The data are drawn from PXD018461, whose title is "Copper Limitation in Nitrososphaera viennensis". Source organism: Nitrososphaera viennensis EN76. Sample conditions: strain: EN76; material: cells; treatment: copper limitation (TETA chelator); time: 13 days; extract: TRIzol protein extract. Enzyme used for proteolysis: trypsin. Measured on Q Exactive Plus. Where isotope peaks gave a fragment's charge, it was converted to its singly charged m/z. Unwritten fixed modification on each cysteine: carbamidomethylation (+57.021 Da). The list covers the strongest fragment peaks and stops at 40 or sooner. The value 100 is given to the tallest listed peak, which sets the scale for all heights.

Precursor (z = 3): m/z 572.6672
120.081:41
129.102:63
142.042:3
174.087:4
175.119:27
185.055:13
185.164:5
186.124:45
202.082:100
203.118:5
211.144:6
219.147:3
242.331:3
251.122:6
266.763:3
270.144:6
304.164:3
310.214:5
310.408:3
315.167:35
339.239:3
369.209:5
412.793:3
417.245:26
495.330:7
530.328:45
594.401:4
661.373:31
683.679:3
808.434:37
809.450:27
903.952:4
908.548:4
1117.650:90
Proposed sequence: SNLVGKPLVFMLLER
Confidence in the match: 99%
Elemental formula: C79H134N20O20S | Calculated mass: 1714.9804 Da | Mass error: -0.4 ppm | Intensity explained: 77% | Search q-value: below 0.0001 | Order not shown by the fragments: S1-N2, V4-K6, P7-V9
What each peak is: y1 175.119 | y2 304.164 | y3 417.245 | y4 530.328 | y5 661.373 | y6 808.434 | y9 1117.650 | b2 202.082 | b3 315.167 | b9 908.548 | b2-NH3 185.055 | a2 174.087 | int. GK 186.124 | int. PL 211.144 | int. PLV 310.214 | int. KPL 339.239 | imm. F 120.081